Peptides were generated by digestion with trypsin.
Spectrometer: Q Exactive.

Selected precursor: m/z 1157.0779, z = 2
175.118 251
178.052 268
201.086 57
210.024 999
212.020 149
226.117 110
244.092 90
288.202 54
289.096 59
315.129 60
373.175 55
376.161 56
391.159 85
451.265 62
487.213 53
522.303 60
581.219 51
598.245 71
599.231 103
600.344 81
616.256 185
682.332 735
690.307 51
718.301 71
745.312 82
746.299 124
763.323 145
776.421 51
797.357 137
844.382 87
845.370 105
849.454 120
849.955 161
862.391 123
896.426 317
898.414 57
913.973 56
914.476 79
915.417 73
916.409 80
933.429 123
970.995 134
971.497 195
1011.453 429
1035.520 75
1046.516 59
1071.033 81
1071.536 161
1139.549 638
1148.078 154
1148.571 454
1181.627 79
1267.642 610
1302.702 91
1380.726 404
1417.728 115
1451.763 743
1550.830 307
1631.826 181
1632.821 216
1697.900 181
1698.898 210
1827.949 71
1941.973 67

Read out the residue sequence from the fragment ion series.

From precursor m/z 1157.0779 and charge 2+, the neutral mass comes to 2312.141 Da.

Stepping through the y ions from the C-terminus, beginning from water plus a proton (19.018):
y1 175.118: +156.100 = R
y2 288.202: +113.084 = L/I
y3 451.265: +163.063 = Y
y4 522.303: +71.038 = A
y5 682.332: +160.029 = C(+57.02)
y6 797.357: +115.025 = D
y7 896.426: +99.069 = V
y8 1011.453: +115.027 = D
y9 1139.549: +128.096 = K
y10 1267.642: +128.093 = K
y11 1380.726: +113.084 = L/I
y12 1451.763: +71.037 = A
y13 1550.830: +99.067 = V
y14 1697.900: +147.070 = F
Mass difference, last y ion to MH+: 615.25 = residues not identified by this step

For the b series, read from the N-terminus and start from a proton (1.007):
b ion 373.175: +372.168 = tentatively W + W
b ion 487.213: +114.038 = N
b ion 616.256: +129.043 = E
b ion 763.323: +147.067 = F
b ion 862.391: +99.068 = V
b ion 933.429: +71.038 = A
b ion 1046.516: +113.087 = L/I
b ion 1302.702: +256.186 = tentatively K + K
b ion 1417.728: +115.026 = D
b ion 1631.826: +214.098 = possibly D + V (order not shown)

From these steps alone: (372.168 Da)NEFVALKKDVDC(cam)AYLR. L = Leu or Ile.

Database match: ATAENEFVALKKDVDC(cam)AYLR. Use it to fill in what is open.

372.168: ATAE, 372.164 by calculation
The whole peptide comes to 2312.147 Da, against 2312.141 measured.

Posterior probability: 99%
Peak labels: y12 1451.763, y5 682.332, y9 1139.549, y10 1267.642, precursor-NH3^2 1148.571, y8 1011.453, y11 1380.726, y7 896.426, y13 1550.830, y1 175.118, b15+i 1632.821, y14+i 1698.898, y16^2+i 971.497, b6 616.256, y14 1697.900, b15 1631.826, y14^2+i 849.955, y18^2+i 1071.536, precursor-H2O^2 1148.078, b7 763.323, y6 797.357, y16^2 970.995, b7-NH3 746.299, b8 862.391, b9 933.429, y14^2 849.454, b13 1417.728, b3-H2O 226.117, b8-NH3 845.370, b6-NH3 599.231, b12 1302.702, internal EN 244.092, b8-H2O 844.382, internal NEF 391.159, b7-H2O 745.312, y18^2 1071.033, b9-NH3 916.409, y15^2+i 914.476, y17^2 1035.520, b9-H2O 915.417, b6-H2O 598.245, y3 451.265, y4 522.303, internal AEN 315.129, b10 1046.516, internal AE 201.086, y15^2 913.973, b4 373.175, y2 288.202, b5 487.213